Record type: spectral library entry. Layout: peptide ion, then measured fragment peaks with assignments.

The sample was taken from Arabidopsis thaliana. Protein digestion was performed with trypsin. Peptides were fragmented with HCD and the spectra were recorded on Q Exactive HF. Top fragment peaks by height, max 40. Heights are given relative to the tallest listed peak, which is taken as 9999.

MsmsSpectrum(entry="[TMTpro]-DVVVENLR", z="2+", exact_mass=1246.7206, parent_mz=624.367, mz_array=[102.0555,110.0717,112.0874,120.0811,136.0758,158.0925,175.1191,198.0765,213.0870,230.1704,232.1771,271.1767,288.2029,305.2140,355.1608,357.2243,376.2519,388.2878,402.2457,420.2412,438.2520,451.3198,475.3204,519.3091,603.3779,615.3451,618.3782,717.4475,828.4936,964.5306,966.5386,967.5425,968.5488,1075.6198,1088.6115,1089.6335,1090.6224,1091.6268,1092.6245,1094.6459], intensity_array=[2202,1984,1275,1540,6097,2292,9999,1205,1323,5702,1315,1267,5983,3987,1169,1181,1646,1328,1980,7693,3357,6247,1820,1829,1747,1252,2808,1223,4877,1174,1492,1586,1941,1196,2002,1755,3939,5347,5781,1288], assignment=["imm. E","","imm. R-NH3","","","y(1)-NH3+","y(1)+","","","","","y(2)-NH3+","y(2)+","whole tag","","","","","y(3)+","b(1)+","","","","b(2)+","","","b(3)+","b(4)+","y(7)+","","","","","","","","","","",""])
Probability correct: 99%

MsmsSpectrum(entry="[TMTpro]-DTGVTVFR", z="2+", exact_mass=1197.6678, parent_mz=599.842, mz_array=[101.0716,102.0556,110.0718,120.0812,136.0760,158.0926,175.1193,212.1032,230.1706,274.6902,305.1610,305.2145,323.2161,388.2882,419.2422,420.2437,433.2734,451.3202,468.7416,548.3738,578.3089,596.3370,645.4263,677.3795,725.3793,735.4138,760.4160,778.4276,779.4404,853.4374,936.4751,954.4854,1025.5310,1026.5345,1038.5392,1039.5397,1040.5452,1041.5483,1042.5513,1043.5557], intensity_array=[2004,2667,2749,4401,5099,2077,8830,2503,4023,2924,2167,3955,2596,1791,1398,2252,7505,9657,1552,8452,1828,5566,6525,1792,6895,1396,1234,2407,9999,2683,2984,1474,1494,1723,1689,2398,2598,3984,5673,7540], assignment=["","","","imm. F","","y(1)-NH3+","y(1)+","","","","y(2)-NH3+","whole tag","","","","b(1)+","","","","","b(3)+","","","b(4)+","","","b(5)-H2O+","b(5)+","y(7)+","","","","","","","","","","",""])
Probability correct: 99%

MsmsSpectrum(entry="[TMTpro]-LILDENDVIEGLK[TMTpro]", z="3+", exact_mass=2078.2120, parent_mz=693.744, mz_array=[102.0553,120.0809,136.0756,175.1189,215.1386,217.0816,226.0818,227.1025,229.1181,230.0770,230.1700,243.1338,245.0766,305.2136,341.1090,341.1451,359.1193,388.2870,390.3027,418.2976,451.3190,457.1176,474.1460,531.3820,548.3724,559.3057,564.4032,587.2287,621.4242,644.4653,650.3302,732.4562,750.4666,759.4916,863.5500,888.5343,928.4211,997.4398,1117.6033,1216.6724], intensity_array=[1614,2387,2099,576,688,553,631,638,969,986,2406,779,1482,1847,667,781,795,826,743,4084,9999,677,1145,6347,2695,1433,1662,525,4624,4743,1390,732,2588,4040,1184,1894,521,637,3906,554], assignment=["imm. E","","","","IE-CO internal","DE-CO internal","","","LD internal","ND internal","","IE internal","DE internal","whole tag","DEN-H2O internal","","DEN internal","","a(1)+","b(1)+","y(1)+","","DEND internal","b(2)+","","","y(2)+","","y(3)+","b(3)+","","y(4)-H2O+","y(4)+","b(4)+","y(5)+","b(5)+","","","b(7)+","b(8)+"])
Probability correct: 99%

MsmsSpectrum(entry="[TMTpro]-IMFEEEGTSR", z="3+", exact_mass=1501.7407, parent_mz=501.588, mz_array=[102.0555,103.0547,104.0534,110.0717,112.0874,120.0811,136.0759,143.1180,158.0925,175.1192,198.0764,213.0870,230.1707,241.0820,245.1246,249.1237,262.1513,277.1185,305.2143,321.2099,324.1917,363.1990,390.3036,418.2984,420.2192,451.3199,521.3434,531.2521,549.2652,549.3390,568.2799,569.2776,660.2935,668.4125,678.3049,690.3745,696.4070,789.3463,807.3478,825.4495], intensity_array=[3498,399,1044,385,398,9999,687,834,718,1666,883,355,582,748,622,680,735,565,1400,913,352,387,1771,5654,2605,1970,400,729,1783,4970,356,479,591,626,1786,583,1227,578,783,646], assignment=["imm. E","","imm. M","","imm. R-NH3","imm. F","","","y(1)-NH3+","y(1)+","","","","","y(2)-NH3+","FE-CO internal","y(2)+","FE internal","whole tag","","","y(3)+","a(1)+","b(1)+","y(4)+","","a(2)+","y(5)-H2O+","y(5)+","b(2)+","","","y(6)-H2O+","a(3)+","y(6)+","","b(3)+","","y(7)+","b(4)+"])
Probability correct: 99%

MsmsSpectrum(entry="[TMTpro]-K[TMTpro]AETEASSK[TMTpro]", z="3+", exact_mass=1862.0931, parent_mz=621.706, mz_array=[173.1498,230.1703,232.1773,305.2142,388.2878,393.2212,404.2825,451.3198,467.2489,469.3012,508.3417,538.3523,584.3475,590.8625,619.8661,625.3840,696.4206,779.9503,817.4716,838.4621,851.9853,852.4856,852.9889,853.4897,853.9913,926.5106,1012.5703,1081.6119,1082.6055,1084.6160,1085.6171,1086.6200,1126.5942,1542.8351,1544.8291,1546.8442,1548.8499,1550.8553,1552.8621,1554.8655], intensity_array=[836,8853,2243,4520,2040,654,1218,9999,832,638,1255,978,1035,703,633,1417,1157,553,738,969,1339,1953,2293,3485,4376,783,769,1002,1485,2080,2415,2957,774,667,715,650,1548,1893,2271,1529], assignment=["","","","whole tag","","","","y(1)+","","b(3)++","","y(2)+","b(5)++","","b(6)++","y(3)+","y(4)+","","","","","","","","","y(6)+","","","","","","","y(8)+","","","","","","",""])
Probability correct: 99%